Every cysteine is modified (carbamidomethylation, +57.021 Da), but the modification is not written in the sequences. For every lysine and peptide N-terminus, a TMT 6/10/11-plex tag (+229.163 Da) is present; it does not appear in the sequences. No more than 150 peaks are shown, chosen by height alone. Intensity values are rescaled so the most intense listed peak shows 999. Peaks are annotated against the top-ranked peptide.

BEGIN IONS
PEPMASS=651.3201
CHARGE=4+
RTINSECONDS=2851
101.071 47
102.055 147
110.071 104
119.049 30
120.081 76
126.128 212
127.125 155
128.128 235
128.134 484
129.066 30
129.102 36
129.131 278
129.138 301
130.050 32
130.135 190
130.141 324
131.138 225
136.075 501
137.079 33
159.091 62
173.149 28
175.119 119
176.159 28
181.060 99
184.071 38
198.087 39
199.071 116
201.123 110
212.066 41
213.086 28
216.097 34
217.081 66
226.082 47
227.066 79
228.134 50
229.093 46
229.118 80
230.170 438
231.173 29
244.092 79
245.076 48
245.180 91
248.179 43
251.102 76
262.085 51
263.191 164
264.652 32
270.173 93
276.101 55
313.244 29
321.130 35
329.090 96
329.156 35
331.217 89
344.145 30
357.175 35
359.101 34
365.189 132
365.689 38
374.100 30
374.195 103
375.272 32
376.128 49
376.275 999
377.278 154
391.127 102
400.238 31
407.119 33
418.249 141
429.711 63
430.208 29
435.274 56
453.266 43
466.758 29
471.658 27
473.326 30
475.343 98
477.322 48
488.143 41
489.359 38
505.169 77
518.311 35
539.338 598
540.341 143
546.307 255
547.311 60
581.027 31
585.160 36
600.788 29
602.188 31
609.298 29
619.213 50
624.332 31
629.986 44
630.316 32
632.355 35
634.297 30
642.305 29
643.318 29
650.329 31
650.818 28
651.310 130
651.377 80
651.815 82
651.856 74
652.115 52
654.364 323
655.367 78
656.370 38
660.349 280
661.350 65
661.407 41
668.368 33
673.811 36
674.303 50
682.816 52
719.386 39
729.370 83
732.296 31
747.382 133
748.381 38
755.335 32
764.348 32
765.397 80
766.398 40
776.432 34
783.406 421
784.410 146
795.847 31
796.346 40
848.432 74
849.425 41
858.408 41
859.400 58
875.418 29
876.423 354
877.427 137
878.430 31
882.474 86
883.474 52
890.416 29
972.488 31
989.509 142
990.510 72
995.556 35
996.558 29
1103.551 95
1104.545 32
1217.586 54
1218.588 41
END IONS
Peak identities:
- 376.275: y1
- 539.338: y2
- 270.173: y2(2+)
- 654.364: y3
- 783.406: y4
- 882.474: y5
- 995.556: y6
- 331.217: b1
- 418.249: b2
- 546.307: b3
- 660.349: b4
- 747.382: b5
- 876.423: b6
- 989.509: b7
- 1103.551: b8
- 1217.586: b9
- 765.397: y4-18
- 400.238: b2-18
- 643.318: b4-17
- 729.370: b5-18
- 858.408: b6-18
- 859.400: b6-17
- 972.488: b7-17
- 518.311: a3
- 632.355: a4
- 719.386: a5
- 848.432: a6
- 198.087: int(SQ-18)
- 199.071: int(SE-18)
- 201.123: int(DL-28)
- 216.097: int(SQ)
- 217.081: int(SE)
- 227.066: int(ED-18)
- 228.134: int(LN)
- 229.093: int(NN)
- 229.118: int(DL)
- 244.092: int(QD)
- 245.076: int(ED)
- 262.085: int(NM(+15.99))
- 276.101: int(M(+15.99)Q)
- 344.145: int(VED)
- 357.175: int(ELN)
- 376.128: int(NNM(+15.99))
- 391.127: int(M(+15.99)QD)
- 505.169: int(NM(+15.99)QD)
- 101.071: immonium Q
- 102.055: immonium E
- 136.075: immonium Y
- 230.170: cleaved tag
- 126.128: reporter
- 127.125: reporter
- 128.128: reporter
- 128.134: reporter
- 129.131: reporter
- 129.138: reporter
- 130.135: reporter
- 130.141: reporter
- 131.138: reporter
- 137.079: immonium Y+i
- 231.173: cleaved tag+i
- 377.278: y1+i
- 540.341: y2+i
- 547.311: b3+i
- 655.367: y3+i
- 656.370: y3+2i
- 661.350: b4+i
- 748.381: b5+i
- 766.398: y4-18+i
- 784.410: y4+i
- 877.427: b6+i
- 878.430: b6+2i
- 883.474: y5+i
- 990.510: b7+i
- 996.558: y6+i
- 1104.545: b8+i
- 1218.588: b9+i
Proposed sequence: TSQNSELNNM(+15.99)QDLVEDYK [99%]
PTMs: oxidation on M10
Calculated monoisotopic mass: 2601.2634 Da
Error: -4.6 ppm
Intensity explained: 74%
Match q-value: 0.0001
Protein match: Keratin, type II cytoskeletal 2 epidermal (KRT2, P35908)
Residues: 248-265
Taxon: Homo sapiens

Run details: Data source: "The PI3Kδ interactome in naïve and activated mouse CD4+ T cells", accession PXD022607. Source species: Mus musculus. Sample details: material: CD4+ T cell blasts; extract: streptavidin affinity purification; mixed: p110δ-AviTag vs control pull-down, unstimulated vs TCR-stimulated. Digestion was done with trypsin. Run on Q Exactive Plus, fragmented with HCD.